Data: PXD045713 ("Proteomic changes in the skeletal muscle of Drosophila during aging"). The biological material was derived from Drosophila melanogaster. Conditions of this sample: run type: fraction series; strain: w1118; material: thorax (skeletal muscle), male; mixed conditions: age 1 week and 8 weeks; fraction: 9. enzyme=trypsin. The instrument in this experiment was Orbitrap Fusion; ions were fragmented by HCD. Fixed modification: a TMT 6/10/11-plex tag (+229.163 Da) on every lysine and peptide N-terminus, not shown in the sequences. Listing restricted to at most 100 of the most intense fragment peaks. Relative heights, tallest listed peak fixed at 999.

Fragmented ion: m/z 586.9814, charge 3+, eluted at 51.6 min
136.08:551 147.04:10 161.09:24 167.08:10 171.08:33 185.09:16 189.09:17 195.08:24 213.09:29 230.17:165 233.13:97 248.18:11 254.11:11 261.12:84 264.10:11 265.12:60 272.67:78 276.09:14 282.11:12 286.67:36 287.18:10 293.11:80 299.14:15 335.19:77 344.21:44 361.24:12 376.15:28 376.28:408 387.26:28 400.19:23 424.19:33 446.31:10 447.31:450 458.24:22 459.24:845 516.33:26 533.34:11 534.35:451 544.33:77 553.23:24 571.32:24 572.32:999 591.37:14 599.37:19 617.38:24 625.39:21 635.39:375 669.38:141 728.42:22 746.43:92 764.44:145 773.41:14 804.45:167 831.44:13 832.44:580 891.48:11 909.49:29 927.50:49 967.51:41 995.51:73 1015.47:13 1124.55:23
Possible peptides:
  NDIPYYETSAK 99%
Molecular formula: C74[13C]8H125N15[15N]2O25
Calculated mass: 1757.9242 Da
Cleavages seen: 10 of 10
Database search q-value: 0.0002
From protein: Ras-related protein Rab7 (Rab7, O76742)
Protein positions: 147-157
Neutral mass: 1757.922 Da
Order taken from the database: none
Labelled peaks:
136.08,imm(Y)
161.09,int TS-CO
171.08,int TS-H2O
189.09,int TS
230.17,cleaved tag
233.13,int PY-CO
261.12,int PY
265.12,int YE-CO
293.11,int YE
344.21,b1+
376.28,y1+
424.19,int PYY
447.31,y2+
459.24,b2+
516.33,y3-H2O+
534.35,y3+
544.33,a3+
553.23,int PYYE
572.32,b3+
617.38,y4-H2O+
635.39,y4+
669.38,b4+
746.43,y5-H2O+
764.44,y5+
804.45,a5+
832.44,b5+
909.49,y6-H2O+
927.50,y6+
967.51,a6+
995.51,b6+
1124.55,b7+